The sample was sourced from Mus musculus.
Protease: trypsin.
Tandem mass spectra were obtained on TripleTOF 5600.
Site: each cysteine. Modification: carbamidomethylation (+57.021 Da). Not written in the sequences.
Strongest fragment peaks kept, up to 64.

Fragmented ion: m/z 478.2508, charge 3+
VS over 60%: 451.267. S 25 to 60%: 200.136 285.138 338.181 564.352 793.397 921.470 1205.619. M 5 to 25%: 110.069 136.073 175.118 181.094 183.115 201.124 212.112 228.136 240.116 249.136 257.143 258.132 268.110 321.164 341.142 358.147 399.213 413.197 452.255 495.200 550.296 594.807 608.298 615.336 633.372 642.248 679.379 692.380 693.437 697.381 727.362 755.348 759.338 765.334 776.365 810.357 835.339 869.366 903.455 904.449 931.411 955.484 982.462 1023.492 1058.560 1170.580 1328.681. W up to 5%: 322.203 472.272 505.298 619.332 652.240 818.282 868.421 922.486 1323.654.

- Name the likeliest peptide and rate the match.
  NIFHQNDIIYR
Est. probability: 99%

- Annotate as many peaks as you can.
  y3	451.267
y9	1205.619
y7	921.470
a2	200.136
internal FH	285.138
y2	338.181
y4	564.352
imm. Y	136.073
y7-NH3	904.449
y5	679.379
imm. H	110.069
y1	175.118
b2	228.136
internal FHQ	413.197
b8	982.462
y7-H2O	903.455

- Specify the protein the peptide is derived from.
  Cytochrome P450 4A12A (Cyp4a12a, Q91WL5), residues 232 to 242 (not unique: other genes encoding it, 1).